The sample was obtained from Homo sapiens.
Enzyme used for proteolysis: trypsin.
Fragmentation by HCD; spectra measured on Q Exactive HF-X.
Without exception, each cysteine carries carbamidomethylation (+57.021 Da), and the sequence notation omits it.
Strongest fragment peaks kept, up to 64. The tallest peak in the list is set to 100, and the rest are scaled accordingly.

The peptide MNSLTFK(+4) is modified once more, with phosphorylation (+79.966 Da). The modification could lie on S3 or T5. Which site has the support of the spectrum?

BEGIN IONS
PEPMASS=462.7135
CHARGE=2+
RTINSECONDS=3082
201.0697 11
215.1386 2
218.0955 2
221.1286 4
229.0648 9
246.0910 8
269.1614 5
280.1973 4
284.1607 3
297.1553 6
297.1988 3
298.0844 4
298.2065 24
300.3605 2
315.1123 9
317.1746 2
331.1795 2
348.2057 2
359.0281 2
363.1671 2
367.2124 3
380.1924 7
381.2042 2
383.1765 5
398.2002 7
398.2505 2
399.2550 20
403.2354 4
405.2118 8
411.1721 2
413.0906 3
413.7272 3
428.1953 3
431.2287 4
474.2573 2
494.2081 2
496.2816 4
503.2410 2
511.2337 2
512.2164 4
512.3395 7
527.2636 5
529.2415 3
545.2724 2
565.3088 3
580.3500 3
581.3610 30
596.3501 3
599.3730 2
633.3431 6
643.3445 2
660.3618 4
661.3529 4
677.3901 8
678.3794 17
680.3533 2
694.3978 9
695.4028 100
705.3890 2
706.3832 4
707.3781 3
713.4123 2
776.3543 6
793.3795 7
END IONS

S3 is the site: MNS(ph)LTFK(+4). Judged by y3 at 399.2550, b3 at 413.0906 and y4 at 512.3395, the fit is to S3 and not to T5.

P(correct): 99%
Ion assignments: 215.1386 [int(LT)] | 218.0955 [a2] | 229.0648 [b2-NH3] | 246.0910 [b2] | 280.1973 [y2-H2O] | 298.2065 [y2] | 315.1123 [b3-H3PO4] | 348.2057 [y6-H3PO4++] | 399.2550 [y3] | 413.0906 [b3] | 413.7272 [precursor-H3PO4++] | 428.1953 [b4-H3PO4] | 512.3395 [y4] | 529.2415 [b5-H3PO4] | 581.3610 [y5-H3PO4] | 695.4028 [y6-H3PO4] | 776.3543 [y6-NH3] | 793.3795 [y6]